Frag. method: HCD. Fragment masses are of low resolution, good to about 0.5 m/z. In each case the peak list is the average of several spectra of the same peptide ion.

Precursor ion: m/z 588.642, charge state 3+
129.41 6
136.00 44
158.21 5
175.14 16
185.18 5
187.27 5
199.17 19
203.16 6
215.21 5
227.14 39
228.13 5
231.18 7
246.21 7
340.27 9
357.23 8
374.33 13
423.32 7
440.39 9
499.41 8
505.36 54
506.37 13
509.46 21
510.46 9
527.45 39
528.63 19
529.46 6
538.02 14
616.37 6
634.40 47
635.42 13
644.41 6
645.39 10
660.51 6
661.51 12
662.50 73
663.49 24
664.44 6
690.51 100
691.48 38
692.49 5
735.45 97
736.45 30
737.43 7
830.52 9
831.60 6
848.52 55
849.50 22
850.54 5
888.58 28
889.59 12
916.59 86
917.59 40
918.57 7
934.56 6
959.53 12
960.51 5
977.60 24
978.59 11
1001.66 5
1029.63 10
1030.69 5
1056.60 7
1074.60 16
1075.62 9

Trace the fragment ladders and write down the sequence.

The neutral mass is 1762.904 Da for the 3+ precursor at m/z 588.642.

y series from the C-terminal end, starting value H2O + H+ (19.018):
y1 175.14: +156.12 = R
y2 246.21: +71.07 = A
y3 374.33: +128.12 = K/Q
y4 505.36: +131.03 = M
y5 634.40: +129.04 = E
y6 735.45: +101.05 = T
y7 848.52: +113.07 = L/I
y8 977.60: +129.08 = E
y9 1074.60: +97.00 = P
From the final y ion to the full peptide (MH+): 689.31 = an unread stretch

In the b series, reading runs from the N-terminus and begins at a proton (1.007):
b ion 440.39: +439.38 = an unread stretch
b ion 527.45: +87.06 = S
b ion 690.51: +163.06 = Y
b ion 916.59: +226.08 = a gap that fits E + P, or L/I + L/I (order open)
b ion 1029.63: +113.04 = L/I

Putting the steps together: [439.38]SYPELTEM(K/Q)AR. This is not a full sequence. L is written for L/I.

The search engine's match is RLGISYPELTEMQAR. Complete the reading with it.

439.38 = RLGI (calculated 439.291)
Peptide mass: 1762.904 Da (calculated).

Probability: 99%
Annotated peaks:
| m/z | ion |
|---|---|
| 690.51 | b6 |
| 735.45 | y6 |
| 916.59 | b8 |
| 662.50 | a6 or y11++ |
| 848.52 | y7 |
| 505.36 | y4 |
| 634.40 | y5 |
| 917.59 | b8 iso1 |
| 527.45 | b5 |
| 691.48 | b6 iso1 |
| 736.45 | y6 iso1 |
| 977.60 | y8 |
| 849.50 | y7 iso1 |
| 509.46 | b5-H2O |
| 175.14 | y1 |
| 1074.60 | y9 |
| 538.02 | y9++ |
| 635.42 | y5 iso1 |
| 374.33 | y3 |
| 506.37 | y4 iso1 |
| 959.53 | y8-H2O |
| 978.59 | y8 iso1 |
| 1029.63 | b9 |
| 1075.62 | y9 iso1 |
| 830.52 | y7-H2O |
| 440.39 | b4 |
| 510.46 | b5-H2O iso1 |
| 499.41 | a5 |
| 357.23 | y3-NH3 |
| 246.21 | y2 |
| 1056.60 | y9-H2O |
| 423.32 | b4-NH3 |
| 831.60 | y7-H2O iso1 |
| 616.37 | y5-H2O |
| 1030.69 | b9 iso1 |
| 158.21 | y1-NH3 |